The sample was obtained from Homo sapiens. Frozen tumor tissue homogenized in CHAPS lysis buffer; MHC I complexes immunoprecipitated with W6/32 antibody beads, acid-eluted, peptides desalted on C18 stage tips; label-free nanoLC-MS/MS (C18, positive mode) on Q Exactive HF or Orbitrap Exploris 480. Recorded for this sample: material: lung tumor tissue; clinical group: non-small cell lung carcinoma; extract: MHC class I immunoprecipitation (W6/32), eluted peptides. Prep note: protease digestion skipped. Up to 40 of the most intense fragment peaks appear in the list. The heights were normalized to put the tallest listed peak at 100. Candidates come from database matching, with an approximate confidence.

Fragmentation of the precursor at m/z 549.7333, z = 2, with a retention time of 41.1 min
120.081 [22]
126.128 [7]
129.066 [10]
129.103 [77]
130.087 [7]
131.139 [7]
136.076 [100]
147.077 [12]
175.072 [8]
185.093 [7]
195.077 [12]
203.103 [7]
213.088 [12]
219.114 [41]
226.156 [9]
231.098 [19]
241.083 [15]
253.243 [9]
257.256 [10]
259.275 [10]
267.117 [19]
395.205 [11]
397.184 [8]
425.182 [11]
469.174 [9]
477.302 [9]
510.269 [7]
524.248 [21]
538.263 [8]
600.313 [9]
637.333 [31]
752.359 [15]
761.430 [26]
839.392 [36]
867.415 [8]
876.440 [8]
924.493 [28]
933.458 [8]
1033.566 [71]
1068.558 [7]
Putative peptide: YM[Oxidation]TEGHLTM (weak, 40%)
Neutral mass: 1097.452 Da
Peak assignments: immonium Y = 136.08
Probable second peptide in the scan: EESDLERGY/2 at m/z 549.24, with y(3) = 395.21 | y(4) = 524.25 | y(5) = 637.33 | y(6) = 752.36 | y(7) = 839.39